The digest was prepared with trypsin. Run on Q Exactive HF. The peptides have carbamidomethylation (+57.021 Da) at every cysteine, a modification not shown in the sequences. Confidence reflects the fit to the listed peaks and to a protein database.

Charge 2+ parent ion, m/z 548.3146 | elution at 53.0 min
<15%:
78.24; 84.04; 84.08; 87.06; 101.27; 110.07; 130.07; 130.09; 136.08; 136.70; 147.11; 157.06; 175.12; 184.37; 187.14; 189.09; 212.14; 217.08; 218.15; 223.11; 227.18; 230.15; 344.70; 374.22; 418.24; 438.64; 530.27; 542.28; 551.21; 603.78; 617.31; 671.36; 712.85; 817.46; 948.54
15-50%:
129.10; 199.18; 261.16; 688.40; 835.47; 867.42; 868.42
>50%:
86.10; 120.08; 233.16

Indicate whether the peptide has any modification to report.
Negative.

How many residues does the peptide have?
It contains 9 residues.

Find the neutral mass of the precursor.
That works out to 1094.615 Da: (m/z − 1.00728) × 2.

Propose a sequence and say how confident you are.
FLFPNTTKK
Confidence: high
Other possibilities: none

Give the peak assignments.
84.08: immonium K-NH3
86.10: immonium L/I
87.06: immonium N
120.08: immonium F
129.10: y1-H2O
130.09: y1-NH3
147.11: y1
230.15: y4-H2O 2+
233.16: a2
261.16: b2
344.70: y6 2+
418.24: y7 2+
688.40: y6
817.46: y7-H2O
835.47: y7

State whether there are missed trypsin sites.
1, namely after K8.

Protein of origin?
Oligoribonuclease (NanoRNAse), 3',5'-bisphosphate nucleotidase (BATR1942_12420, A0ABM5M057), residues 160 to 168.

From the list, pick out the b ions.
b2.